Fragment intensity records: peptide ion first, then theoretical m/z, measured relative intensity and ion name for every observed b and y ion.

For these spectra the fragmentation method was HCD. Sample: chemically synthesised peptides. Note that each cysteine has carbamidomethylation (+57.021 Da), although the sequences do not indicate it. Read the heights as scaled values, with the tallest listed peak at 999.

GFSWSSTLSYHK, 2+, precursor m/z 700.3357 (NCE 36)
[922.463,999] y8
[284.172,614] y2
[835.431,445] y7
[205.097,425] b2
[534.267,350] y4
[447.235,255] y3
[292.129,218] b3
[748.399,204] y6
[647.351,175] y5
[1108.542,141] y9
[1195.574,136] y10
[147.113,131] y1

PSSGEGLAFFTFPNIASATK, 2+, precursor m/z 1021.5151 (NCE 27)
[801.446,999] y8
[1196.631,859] y11
[1343.699,852] y12
[1414.737,799] y13
[1049.563,712] y10
[699.331,563] b8
[948.515,535] y9
[628.294,461] b7
[458.188,447] b5
[846.399,376] b9
[477.267,299] y5
[406.230,256] y4
[1584.842,230] y15
[993.468,212] b10
[1241.584,194] b12
[248.160,152] y2
[1094.515,143] b11
[319.198,120] y3
[515.210,118] b6
[1527.821,116] y14
[272.124,94] b3
[329.146,80] b4
[929.473,72] y18(2+)
[590.351,61] y6
[185.092,52] b2
[147.113,50] y1
[1565.763,48] b15
[1713.885,36] y16
[672.353,31] y12(2+)
[704.394,31] y7
[1452.679,31] b14
[972.989,29] y19(2+)
[1636.801,29] b16
[885.957,28] y17(2+)
[1770.906,19] y17

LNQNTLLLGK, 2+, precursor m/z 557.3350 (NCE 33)
[204.134,999] y2
[317.218,697] y3
[228.134,473] b2
[430.302,440] y4
[758.477,332] y7
[886.536,267] y8
[644.434,224] y6
[543.386,181] y5
[147.113,141] y1
[1000.579,137] y9
[356.193,101] b3
[500.793,60] y9(2+)
[684.367,38] b6
[443.771,38] y8(2+)
[571.283,28] b5
[797.452,20] b7
[470.236,17] b4
[322.721,4] y6(2+)
[910.536,3] b8
[379.742,2] y7(2+)

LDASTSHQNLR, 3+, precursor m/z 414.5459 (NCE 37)
[530.305,999] y4
[754.395,803] y6
[667.363,641] y5
[334.185,584] y5(2+)
[175.119,557] y1
[855.443,356] y7
[402.246,343] y3
[377.701,278] y6(2+)
[942.475,243] y8
[229.118,215] b2
[471.741,148] y8(2+)
[288.203,145] y2
[428.225,140] y7(2+)
[507.260,32] y9(2+)

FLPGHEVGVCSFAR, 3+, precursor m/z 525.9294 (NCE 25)
[658.314,999] y12(2+)
[261.160,119] b2
[640.287,86] y5
[581.277,82] y10(2+)
[796.377,67] y7
[480.257,49] y4
[895.445,40] y8
[320.647,30] y5(2+)
[1024.488,28] y9
[609.788,26] y11(2+)
[714.856,16] y13(2+)
[837.425,14] b8
[393.224,13] y3
[936.494,11] b9
[739.356,11] y6
[175.119,6] y1
[370.181,6] y6(2+)
[246.156,5] y2
[780.404,4] b7
[681.336,2] b6
[398.692,2] y7(2+)
[448.226,1] y8(2+)

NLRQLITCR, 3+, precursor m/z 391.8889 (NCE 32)
[436.197,999] y3
[512.294,319] b4
[549.281,281] y4
[625.378,261] b5
[175.119,246] y1
[473.766,166] y7(2+)
[530.308,138] y8(2+)
[384.235,138] b3
[335.150,130] y2
[256.651,55] b4(2+)
[662.365,51] y5
[790.424,36] y6
[228.134,23] b2
[218.602,15] y3(2+)
[738.462,10] b6
[275.144,9] y4(2+)
[313.193,6] b5(2+)
[500.274,5] b8(2+)

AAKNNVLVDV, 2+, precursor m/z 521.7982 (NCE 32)
[233.113,999] y2
[598.331,485] b6
[711.415,334] b7
[299.669,232] b6(2+)
[118.086,228] y1
[499.262,153] b5
[810.483,110] b8
[332.182,96] y3
[356.211,77] b7(2+)
[925.510,64] b9
[143.081,51] b2
[385.219,42] b4
[900.515,23] y8
[271.176,22] b3
[445.266,18] y4
[463.259,9] b9(2+)
[405.745,8] b8(2+)
[250.135,7] b5(2+)
[971.552,4] y9

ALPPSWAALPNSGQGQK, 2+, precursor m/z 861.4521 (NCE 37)
[815.401,999] y8
[723.382,345] b7
[769.392,255] y15(2+)
[332.193,210] y3
[928.485,203] y9
[604.305,175] y6
[999.522,159] y10
[147.113,137] y1
[1070.559,136] y11
[517.273,125] y5
[718.348,70] y7
[185.128,69] b2
[1343.670,52] y13
[460.251,46] y4
[1440.723,43] y14
[275.171,39] y2
[1256.638,32] y12
[282.181,19] b3
[794.420,15] b8
[720.865,13] y14(2+)

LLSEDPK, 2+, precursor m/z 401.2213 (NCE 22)
[575.267,999] y5
[244.166,709] y2
[227.175,392] b2
[147.113,215] y1
[558.277,193] b5
[688.351,170] y6

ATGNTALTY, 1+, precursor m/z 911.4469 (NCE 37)
[173.092,999] b2
[344.156,530] b4
[283.129,435] y2
[445.204,424] b5
[516.241,230] b6
[182.081,122] y1
[230.114,117] b3
[629.325,47] b7

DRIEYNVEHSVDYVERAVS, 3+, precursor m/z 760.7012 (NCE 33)
[1019.479,999] b8
[578.773,907] b9(2+)
[938.458,739] y8
[622.289,728] b10(2+)
[1124.558,674] y10
[823.431,595] y7
[791.368,590] b6
[729.336,575] b12(2+)
[1037.526,530] y9
[890.437,437] b7
[631.312,434] y11(2+)
[660.367,233] y6
[514.262,230] b4
[106.050,176] y1
[677.325,146] b5
[1261.617,139] y11
[671.823,138] b11(2+)
[561.299,133] y5
[810.868,125] b13(2+)
[432.257,117] y4
[396.188,101] b6(2+)
[924.924,85] b15(2+)
[445.722,77] b7(2+)
[205.118,77] y2
[860.402,60] b14(2+)

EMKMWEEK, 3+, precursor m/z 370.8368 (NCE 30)
[147.113,999] y1
[276.155,807] y2
[591.277,710] y4
[405.198,554] y3
[722.318,369] y5
[425.710,146] y6(2+)
[850.413,53] y6
[389.185,43] b3
[491.230,30] y7(2+)
[361.663,21] y5(2+)

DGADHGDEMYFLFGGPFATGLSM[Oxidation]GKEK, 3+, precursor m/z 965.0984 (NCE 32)
[1238.442,999] b11
[1091.373,966] b10
[966.492,706] y9
[928.310,686] b9
[865.445,539] y8
[1395.694,501] y14
[1351.526,459] b12
[641.329,385] y12(2+)
[1037.530,353] y10
[695.339,327] y6
[1281.651,314] y12
[1612.637,260] b15
[669.840,219] y13(2+)
[797.270,215] b8
[619.725,205] b11(2+)
[698.350,201] y14(2+)
[1542.762,193] y15
[546.190,190] b10(2+)
[1338.672,189] y13
[668.227,171] b7
[808.423,152] y7
[147.113,152] y1
[608.307,150] y5
[1498.594,132] b13
[771.885,124] y15(2+)
[1555.616,123] b14
[461.272,122] y4
[496.179,111] b5
[519.268,103] y10(2+)
[276.155,94] y2
[676.267,83] b12(2+)
[244.093,72] b3
[464.659,70] b9(2+)